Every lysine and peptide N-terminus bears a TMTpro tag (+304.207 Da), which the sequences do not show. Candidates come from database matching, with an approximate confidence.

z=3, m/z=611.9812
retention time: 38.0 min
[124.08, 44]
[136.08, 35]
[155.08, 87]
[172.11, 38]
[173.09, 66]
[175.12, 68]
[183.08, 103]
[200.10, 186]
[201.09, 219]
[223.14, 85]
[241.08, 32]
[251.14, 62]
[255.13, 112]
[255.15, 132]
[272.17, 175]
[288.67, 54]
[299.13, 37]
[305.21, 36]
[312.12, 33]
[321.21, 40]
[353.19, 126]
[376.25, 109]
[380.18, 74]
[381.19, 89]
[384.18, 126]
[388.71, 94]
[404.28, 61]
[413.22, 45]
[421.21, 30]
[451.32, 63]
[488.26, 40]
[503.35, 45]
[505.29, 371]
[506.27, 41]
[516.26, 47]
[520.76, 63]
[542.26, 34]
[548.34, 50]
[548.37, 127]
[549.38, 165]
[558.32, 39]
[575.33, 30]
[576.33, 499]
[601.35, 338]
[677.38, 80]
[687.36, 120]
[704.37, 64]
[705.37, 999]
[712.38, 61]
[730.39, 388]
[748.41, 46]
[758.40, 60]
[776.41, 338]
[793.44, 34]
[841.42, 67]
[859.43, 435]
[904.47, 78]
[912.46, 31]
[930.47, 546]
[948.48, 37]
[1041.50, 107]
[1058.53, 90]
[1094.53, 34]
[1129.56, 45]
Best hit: unidentified
Precursor neutral mass: 1832.922 Da

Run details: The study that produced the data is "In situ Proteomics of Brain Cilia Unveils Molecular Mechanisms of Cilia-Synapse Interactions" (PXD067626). Sample: Mus musculus. Sample conditions: extract: streptavidin-enriched biotinylated proteins; fraction: fraction 2. Digested with trypsin. Precursors were fragmented using HCD.